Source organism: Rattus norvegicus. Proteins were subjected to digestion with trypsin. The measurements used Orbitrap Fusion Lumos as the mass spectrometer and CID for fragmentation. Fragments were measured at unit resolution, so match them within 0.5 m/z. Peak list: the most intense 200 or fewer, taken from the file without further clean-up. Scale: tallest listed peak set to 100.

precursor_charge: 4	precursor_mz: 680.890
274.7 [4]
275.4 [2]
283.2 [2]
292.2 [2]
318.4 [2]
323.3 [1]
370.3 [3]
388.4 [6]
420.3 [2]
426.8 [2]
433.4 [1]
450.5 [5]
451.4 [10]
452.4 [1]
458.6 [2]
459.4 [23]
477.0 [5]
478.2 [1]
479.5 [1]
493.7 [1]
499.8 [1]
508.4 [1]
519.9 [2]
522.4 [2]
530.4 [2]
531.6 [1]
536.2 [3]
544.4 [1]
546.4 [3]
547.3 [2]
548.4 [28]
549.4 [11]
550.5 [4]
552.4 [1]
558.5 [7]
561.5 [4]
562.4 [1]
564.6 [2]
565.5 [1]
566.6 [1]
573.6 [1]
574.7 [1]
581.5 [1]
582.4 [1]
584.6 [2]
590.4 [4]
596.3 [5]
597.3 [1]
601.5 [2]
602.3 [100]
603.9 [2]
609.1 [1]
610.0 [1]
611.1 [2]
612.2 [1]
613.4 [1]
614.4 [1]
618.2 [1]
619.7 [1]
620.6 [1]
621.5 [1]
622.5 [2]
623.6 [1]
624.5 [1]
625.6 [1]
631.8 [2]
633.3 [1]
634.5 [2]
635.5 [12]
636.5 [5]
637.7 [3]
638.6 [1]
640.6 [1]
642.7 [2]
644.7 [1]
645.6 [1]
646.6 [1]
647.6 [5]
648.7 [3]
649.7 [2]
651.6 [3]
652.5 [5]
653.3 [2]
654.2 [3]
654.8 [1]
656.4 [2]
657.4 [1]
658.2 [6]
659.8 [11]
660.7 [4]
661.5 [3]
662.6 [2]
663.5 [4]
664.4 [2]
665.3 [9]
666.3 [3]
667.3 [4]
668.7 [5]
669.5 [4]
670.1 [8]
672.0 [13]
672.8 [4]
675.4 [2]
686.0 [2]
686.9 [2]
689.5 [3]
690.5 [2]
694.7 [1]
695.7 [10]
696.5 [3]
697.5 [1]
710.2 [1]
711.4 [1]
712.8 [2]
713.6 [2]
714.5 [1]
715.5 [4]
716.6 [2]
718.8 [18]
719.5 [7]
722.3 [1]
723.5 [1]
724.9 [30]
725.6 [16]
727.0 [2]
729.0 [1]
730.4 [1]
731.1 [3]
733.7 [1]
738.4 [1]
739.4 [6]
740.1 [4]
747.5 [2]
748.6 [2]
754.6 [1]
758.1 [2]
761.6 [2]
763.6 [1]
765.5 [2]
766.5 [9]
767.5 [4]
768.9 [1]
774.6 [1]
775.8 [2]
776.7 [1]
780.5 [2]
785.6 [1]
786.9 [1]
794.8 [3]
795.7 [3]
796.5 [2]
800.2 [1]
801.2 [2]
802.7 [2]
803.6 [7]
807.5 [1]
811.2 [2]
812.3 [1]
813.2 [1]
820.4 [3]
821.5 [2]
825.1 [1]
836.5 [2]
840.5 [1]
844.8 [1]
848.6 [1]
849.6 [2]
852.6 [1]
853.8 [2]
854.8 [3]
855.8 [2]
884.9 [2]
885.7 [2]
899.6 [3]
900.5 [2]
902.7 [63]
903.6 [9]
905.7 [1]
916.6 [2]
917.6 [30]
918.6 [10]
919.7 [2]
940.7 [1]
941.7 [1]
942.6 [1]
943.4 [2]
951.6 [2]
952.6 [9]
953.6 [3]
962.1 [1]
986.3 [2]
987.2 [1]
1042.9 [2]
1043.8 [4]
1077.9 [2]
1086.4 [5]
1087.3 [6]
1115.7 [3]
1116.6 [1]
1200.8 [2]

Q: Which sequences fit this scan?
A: [TMTpro]-NYLAWYQQK[TMTpro]PGQSPK[TMTpro] - 99%

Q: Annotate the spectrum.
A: 451.4 -> y1, 452.4 -> y1 isotope, 459.4 -> y6++, 548.4 -> y2, 549.4 -> y2 isotope, 635.5 -> y3, 636.5 -> y3 isotope, 766.5 -> b4, 767.5 -> b4 isotope, 899.6 -> y6-H2O, 902.7 -> b9++, 917.6 -> y6, 918.6 -> y6 isotope, 952.6 -> b5, 953.6 -> b5 isotope, 1115.7 -> b6, 1116.6 -> b6 isotope

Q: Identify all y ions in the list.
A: y1, y2, y3 and y6.

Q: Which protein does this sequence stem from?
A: Ig-like domain-containing protein (Igkvl6, F1M1R0), residues 88 to 102 (other genes whose proteins hold it: 4).